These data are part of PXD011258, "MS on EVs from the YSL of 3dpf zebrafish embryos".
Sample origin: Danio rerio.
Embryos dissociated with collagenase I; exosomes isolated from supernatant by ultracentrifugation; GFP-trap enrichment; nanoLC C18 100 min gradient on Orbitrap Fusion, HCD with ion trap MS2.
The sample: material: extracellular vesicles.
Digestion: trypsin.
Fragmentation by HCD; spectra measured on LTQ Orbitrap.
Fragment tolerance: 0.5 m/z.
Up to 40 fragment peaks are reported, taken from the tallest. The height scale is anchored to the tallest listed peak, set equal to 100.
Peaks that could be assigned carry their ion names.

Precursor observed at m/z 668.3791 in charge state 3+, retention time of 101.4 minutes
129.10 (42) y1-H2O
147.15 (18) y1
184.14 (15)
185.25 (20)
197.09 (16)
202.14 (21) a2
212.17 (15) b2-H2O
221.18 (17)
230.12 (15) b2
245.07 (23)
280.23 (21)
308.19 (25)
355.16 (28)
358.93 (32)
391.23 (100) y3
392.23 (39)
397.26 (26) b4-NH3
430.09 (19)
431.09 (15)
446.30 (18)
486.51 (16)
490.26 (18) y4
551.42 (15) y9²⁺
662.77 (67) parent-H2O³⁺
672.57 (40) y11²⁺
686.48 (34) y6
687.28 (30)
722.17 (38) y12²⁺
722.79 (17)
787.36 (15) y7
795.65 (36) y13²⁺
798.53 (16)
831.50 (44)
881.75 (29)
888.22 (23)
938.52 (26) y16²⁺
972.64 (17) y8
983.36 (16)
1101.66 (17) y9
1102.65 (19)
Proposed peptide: QTLAFVEIEK(+57.02)TPVVPFK
How sure: 75%
Measured neutral mass: 2002.115 Da